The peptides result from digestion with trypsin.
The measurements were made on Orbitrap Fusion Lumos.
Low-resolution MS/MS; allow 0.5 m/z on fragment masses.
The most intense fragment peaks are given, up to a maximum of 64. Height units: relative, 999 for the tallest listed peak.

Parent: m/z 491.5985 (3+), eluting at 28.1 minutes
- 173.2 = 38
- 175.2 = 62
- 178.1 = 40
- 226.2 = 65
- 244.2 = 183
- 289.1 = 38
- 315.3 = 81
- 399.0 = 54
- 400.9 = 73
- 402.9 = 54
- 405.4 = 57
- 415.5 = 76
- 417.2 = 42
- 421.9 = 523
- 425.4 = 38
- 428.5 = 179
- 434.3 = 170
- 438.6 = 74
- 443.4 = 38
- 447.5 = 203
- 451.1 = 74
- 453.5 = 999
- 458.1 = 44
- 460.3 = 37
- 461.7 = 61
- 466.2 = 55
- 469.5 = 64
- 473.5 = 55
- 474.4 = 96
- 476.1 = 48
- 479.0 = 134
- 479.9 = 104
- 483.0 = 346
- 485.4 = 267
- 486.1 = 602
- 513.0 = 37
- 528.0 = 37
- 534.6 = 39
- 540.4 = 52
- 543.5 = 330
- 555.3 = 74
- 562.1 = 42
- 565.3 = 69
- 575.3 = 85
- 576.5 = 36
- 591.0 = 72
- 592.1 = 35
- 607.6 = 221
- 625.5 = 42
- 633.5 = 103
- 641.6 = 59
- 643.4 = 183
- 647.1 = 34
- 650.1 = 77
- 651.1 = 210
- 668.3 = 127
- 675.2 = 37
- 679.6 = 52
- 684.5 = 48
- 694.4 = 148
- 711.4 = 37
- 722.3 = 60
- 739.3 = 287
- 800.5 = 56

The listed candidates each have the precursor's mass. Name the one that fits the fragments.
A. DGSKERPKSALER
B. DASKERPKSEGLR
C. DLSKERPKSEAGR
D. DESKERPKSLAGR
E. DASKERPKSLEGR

Result: A, DGSKERPKSALER. Matches (b and y ions) = 13 for A, 7 for B, 5 for C, 6 for D and 5 for E.

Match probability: 99%
Peaks accounted for: 175.2 is y1 | 417.2 is y3 | 575.3 is y5 | 800.5 is y7 | 400.9 is y7++ | 479.0 is y8++ | 543.5 is y9++ | 607.6 is y10++ | 651.1 is y11++ | 434.3 is y11+++ | 453.5 is y12+++ | 173.2 is b2 | 576.5 is y5 iso1